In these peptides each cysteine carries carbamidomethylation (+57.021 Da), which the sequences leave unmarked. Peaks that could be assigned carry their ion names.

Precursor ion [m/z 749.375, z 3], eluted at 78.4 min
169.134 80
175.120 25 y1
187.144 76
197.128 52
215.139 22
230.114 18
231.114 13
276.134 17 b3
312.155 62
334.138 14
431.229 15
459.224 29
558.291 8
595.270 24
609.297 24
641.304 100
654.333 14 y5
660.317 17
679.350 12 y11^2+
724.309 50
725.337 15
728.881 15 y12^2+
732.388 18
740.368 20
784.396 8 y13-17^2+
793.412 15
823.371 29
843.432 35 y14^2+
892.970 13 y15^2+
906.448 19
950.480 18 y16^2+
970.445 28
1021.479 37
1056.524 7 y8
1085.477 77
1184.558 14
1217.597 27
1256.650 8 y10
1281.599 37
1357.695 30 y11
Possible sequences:
1) GAFADVTQVTSLW[Dioxidation]LAHNEVR (85%)
PTMs: dioxidation on W13
Monoisotopic mass: 2245.1127 Da
Intensity explained: 18%
Bond coverage: 10 of 19
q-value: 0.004
Observed mass: 2245.103 Da
Order taken from the database: G1-F3, T7-Q8, S11-L12, W13-A15, H16-V19

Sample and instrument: Species in the dataset: Homo sapiens and Mus musculus. Protein digestion was performed with trypsin. MS2 spectra: HCD, acquired on Q Exactive.